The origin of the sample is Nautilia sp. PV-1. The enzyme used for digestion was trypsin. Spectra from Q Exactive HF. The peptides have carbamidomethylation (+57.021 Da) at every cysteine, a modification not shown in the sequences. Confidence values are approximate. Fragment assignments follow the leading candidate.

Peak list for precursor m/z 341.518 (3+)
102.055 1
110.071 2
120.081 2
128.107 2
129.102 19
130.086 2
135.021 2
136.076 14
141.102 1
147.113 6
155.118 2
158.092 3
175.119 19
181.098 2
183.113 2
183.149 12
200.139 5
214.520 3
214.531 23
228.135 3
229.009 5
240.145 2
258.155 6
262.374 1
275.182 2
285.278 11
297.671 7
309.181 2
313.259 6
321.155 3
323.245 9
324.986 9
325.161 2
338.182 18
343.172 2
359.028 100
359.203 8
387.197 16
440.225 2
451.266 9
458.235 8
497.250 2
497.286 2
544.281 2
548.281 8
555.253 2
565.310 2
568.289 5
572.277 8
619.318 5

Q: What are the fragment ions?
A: y1 +R = 175.119, y2 +Y = 338.182, y3 +L = 451.266, y4 +N = 565.310, b2 +RT = 258.155, b3 +E = 387.197, b4 +A = 458.235, b5 +N = 572.277, y1-NH3 = 158.092, y2-NH3 = 321.155, y4-NH3 = 548.281, y5-NH3 = 619.318, b2-H2O = 240.145, b4-H2O = 440.225, b5-NH3 = 555.253, a3 = 359.203, a5 = 544.281, immonium E = 102.055, immonium Y = 136.076

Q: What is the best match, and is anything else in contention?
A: RTEANLYR
Confidence: 0.99

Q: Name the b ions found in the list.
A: b2, b3, b4 and b5.

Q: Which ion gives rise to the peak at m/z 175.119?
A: m/z 175.119 represents y1, namely the last residue (R), charge 1+.

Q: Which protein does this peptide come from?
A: DNA gyrase subunit A (gyrA, B9L8W8, Nautilia profundicola), residues 717 to 724.